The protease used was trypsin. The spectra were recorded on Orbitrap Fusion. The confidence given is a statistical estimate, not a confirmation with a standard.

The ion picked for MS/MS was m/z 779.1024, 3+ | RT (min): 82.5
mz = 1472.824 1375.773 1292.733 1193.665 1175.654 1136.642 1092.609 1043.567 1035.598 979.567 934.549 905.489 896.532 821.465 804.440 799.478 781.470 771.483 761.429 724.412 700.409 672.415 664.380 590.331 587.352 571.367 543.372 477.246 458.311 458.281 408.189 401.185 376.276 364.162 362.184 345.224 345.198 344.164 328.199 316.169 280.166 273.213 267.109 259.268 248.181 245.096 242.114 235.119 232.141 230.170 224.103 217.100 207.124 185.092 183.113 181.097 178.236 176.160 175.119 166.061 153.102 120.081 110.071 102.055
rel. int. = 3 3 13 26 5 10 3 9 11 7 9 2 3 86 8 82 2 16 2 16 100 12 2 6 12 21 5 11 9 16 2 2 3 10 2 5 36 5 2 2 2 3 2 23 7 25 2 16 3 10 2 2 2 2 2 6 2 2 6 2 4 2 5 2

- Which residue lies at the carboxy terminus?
  R (arginine).

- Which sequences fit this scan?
  (+229.16)-N(+0.98)LIEVPM(+15.99)VGTTIPHEIIGR
Estimated probability: 0.99

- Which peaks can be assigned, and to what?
  102.055: imm. E; 110.071: imm. H; 175.119: y1; 207.124: int PH-CO; 217.100: int PM(+15.99)-CO; 230.170: whole tag; 232.141: y2; 235.119: int PH; 245.096: int PM(+15.99); 267.109: int HE; 328.199: y3-NH3; 344.164: int VPM(+15.99); 345.198: b1; 345.224: y3; 364.162: int PHE; 401.185: int PM(+15.99)VG; 458.281: b2; 458.311: y4; 477.246: int IPHE; 543.372: a3; 571.367: b3; 587.352: y5; 590.331: int PHEII; 672.415: a4; 700.409: b4; 724.412: y6; 771.483: a5; 781.470: b5-H2O; 799.478: b5; 804.440: y7-NH3; 821.465: y7; 896.532: b6; 934.549: y8; 979.567: b7-CH4SO; 1035.598: y9; 1043.567: b7; 1136.642: y10; 1175.654: y11-H2O; 1193.665: y11; 1292.733: y12; 1375.773: y13-CH4SO; 1472.824: y14-CH4SO

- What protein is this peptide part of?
  Small ribosomal subunit protein uS5 (rpsE, P21467), residues 70 to 88.

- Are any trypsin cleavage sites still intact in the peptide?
  None present.

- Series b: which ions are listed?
  b1, b2, b3, b4, b5, b6 and b7.

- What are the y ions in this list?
  y1, y2, y3, y4, y5, y6, y7, y8, y9, y10, y11 and y12.